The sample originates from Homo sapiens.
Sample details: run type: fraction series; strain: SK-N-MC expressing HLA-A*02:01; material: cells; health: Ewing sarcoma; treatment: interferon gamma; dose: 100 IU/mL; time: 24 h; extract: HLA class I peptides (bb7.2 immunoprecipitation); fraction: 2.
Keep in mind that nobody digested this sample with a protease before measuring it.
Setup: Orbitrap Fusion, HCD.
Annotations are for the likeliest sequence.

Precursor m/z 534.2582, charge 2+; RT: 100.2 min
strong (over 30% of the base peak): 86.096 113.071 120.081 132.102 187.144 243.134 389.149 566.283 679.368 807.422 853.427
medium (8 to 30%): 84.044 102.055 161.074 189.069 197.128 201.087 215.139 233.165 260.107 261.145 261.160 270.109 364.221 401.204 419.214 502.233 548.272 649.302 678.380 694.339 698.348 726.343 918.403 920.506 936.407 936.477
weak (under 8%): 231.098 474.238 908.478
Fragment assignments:
| m/z | ion |
|---|---|
| 84.044 | Imm-E-H2O |
| 86.096 | Imm-L/I |
| 102.055 | Imm-E |
| 120.081 | Imm-F |
| 132.102 | y1 |
| 161.074 | a2 |
| 189.069 | b2 |
| 201.087 | internal AE |
| 231.098 | internal TE |
| 233.165 | internal IF-CO |
| 243.134 | y2-H2O |
| 260.107 | b3 |
| 261.145 | y2 |
| 261.160 | internal IF |
| 389.149 | b4 |
| 401.204 | y4-H2O |
| 419.214 | y4 |
| 474.238 | a5 |
| 502.233 | b5 |
| 548.272 | y5-H2O |
| 566.283 | y5 |
| 649.302 | b6 |
| 679.368 | y6 |
| 918.403 | b9-H2O |
| 936.407 | b9 |
First choice: GMAEIFGTEL, very high
PTMs: none
Chemical formula: C47H74N10O16S
Calculated mass: 1066.5005 Da
Mass error: +1.3 ppm
Explained intensity: 69%
Backbone bonds with an ion: 7 of 9
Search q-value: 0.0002
Source protein: Polyribonucleotide 5'-hydroxyl-kinase Clp1 (CLP1, Q92989)
Residues: 40-49
Measured neutral mass: 1066.502 Da